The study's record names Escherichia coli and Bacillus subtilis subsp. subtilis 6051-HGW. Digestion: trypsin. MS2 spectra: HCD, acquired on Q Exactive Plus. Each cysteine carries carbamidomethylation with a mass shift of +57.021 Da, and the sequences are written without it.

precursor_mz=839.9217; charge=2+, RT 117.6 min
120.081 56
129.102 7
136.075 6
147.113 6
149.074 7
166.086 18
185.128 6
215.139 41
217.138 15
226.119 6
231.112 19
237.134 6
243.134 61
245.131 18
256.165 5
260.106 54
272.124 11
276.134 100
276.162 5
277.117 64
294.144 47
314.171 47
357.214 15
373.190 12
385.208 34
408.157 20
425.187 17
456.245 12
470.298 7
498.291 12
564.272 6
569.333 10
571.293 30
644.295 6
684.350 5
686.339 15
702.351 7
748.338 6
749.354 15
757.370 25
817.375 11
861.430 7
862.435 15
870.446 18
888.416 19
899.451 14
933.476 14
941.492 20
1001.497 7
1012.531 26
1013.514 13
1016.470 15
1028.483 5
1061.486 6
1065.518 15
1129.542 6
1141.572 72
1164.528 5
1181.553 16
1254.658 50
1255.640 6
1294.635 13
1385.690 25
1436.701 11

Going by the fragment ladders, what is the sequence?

The precursor at m/z 839.9217 with charge 2+ has a neutral mass of 1677.829 Da.

Here is the y series, read from the C-terminus and starting from water plus a proton (19.018):
y1 166.086: +147.068 = F
y2 294.144: +128.058 = Q
y3 425.187: +131.043 = M
y ion 1181.553: +756.366 = an unassigned stretch
y ion 1294.635: +113.082 = L/I
y ion 1436.701: +142.066 = perhaps A + A
Final y -> MH+: 242.14 = a gap (could be E + L/I, or K + N, in either order)

b ions, from the N-terminus, starting at a proton (1.007):
b2 243.134: +242.127 = a gap (could be E + L/I, or K + N, in either order)
b3 314.171: +71.037 = A
b4 385.208: +71.037 = A
b5 498.291: +113.083 = L/I
b6 569.333: +71.042 = A
b7 684.350: +115.017 = D
b9 941.492: +257.142 = a gap (could be E + K, or R + T, in either order)
b10 1012.531: +71.039 = A
b11 1141.572: +129.041 = E
b12 1254.658: +113.086 = L/I
b13 1385.690: +131.032 = M
Spacing between the final b ion and MH+ minus water: 275.14 = a gap (could be F + Q, or K + M(+15.99), in either order)

Result: [gap 242.127]AALAD[gap 257.142]AELMQF, incomplete where a mass is shown. Leu and Ile weigh the same, so both are written L.

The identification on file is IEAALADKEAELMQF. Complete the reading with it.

- IE: calculated 242.127, observed 242.127
- KE: calculated 257.138, observed 257.142
Its calculated mass is 1677.828 Da, and the precursor gives 1677.829.

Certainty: 99%
Peak identities: {"276.134": "y2-H2O", "1141.572": "b11", "277.117": "y2-NH3", "243.134": "b2", "120.081": "immonium F", "260.106": "MQ internal", "1254.658": "b12", "294.144": "y2", "314.171": "b3", "215.139": "a2", "385.208": "b4", "571.293": "b11++", "1012.531": "b10", "1385.690": "b13", "941.492": "b9", "408.157": "y3-NH3", "245.131": "LM internal", "166.086": "y1", "425.187": "y3", "1181.553": "y10", "217.138": "LM-CO internal", "357.214": "a4", "1294.635": "y11", "498.291": "b5", "373.190": "LMQ internal", "1436.701": "y13", "272.124": "EAA internal", "569.333": "b6", "470.298": "a5", "185.128": "AL internal", "1164.528": "y10-NH3", "684.350": "b7", "256.165": "AAL internal"}